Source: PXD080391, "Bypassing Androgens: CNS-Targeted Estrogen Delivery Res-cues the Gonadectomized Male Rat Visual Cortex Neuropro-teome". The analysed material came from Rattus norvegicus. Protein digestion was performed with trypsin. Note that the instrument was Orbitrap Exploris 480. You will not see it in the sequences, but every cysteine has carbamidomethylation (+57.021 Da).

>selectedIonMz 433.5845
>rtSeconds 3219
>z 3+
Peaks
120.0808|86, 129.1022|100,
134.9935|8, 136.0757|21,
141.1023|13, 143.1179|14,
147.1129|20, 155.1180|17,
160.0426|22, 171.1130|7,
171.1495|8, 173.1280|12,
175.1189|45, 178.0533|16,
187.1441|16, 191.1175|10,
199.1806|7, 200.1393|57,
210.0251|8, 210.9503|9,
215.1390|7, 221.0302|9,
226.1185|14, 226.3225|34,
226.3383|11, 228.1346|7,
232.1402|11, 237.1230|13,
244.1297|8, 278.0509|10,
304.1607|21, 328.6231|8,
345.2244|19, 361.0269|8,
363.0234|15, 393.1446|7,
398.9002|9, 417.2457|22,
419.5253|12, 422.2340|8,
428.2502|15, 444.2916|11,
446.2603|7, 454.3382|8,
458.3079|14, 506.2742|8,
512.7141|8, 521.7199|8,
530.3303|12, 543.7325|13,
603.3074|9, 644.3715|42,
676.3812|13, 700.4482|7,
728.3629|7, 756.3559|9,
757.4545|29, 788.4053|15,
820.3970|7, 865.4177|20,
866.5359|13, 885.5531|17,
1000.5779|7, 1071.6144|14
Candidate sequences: {"NIADKINLIER": "near certain"}
Chemical formula: C56H99N17O18; Protein: Dmx-like 2 (Dmxl2, F1M3W5); Position in protein: 1873-1883; Protein's organism: Rattus norvegicus; Neutral mass: 1297.732 Da
Peak assignments: 175.1189: y1, 200.1393: a2, 228.1346: b2, 304.1607: y2, 417.2457: y3, 428.2502: int. IADK, 530.3303: y4, 644.3715: y5, 757.4545: y6, 885.5531: y7, 1000.5779: y8, 1071.6144: y9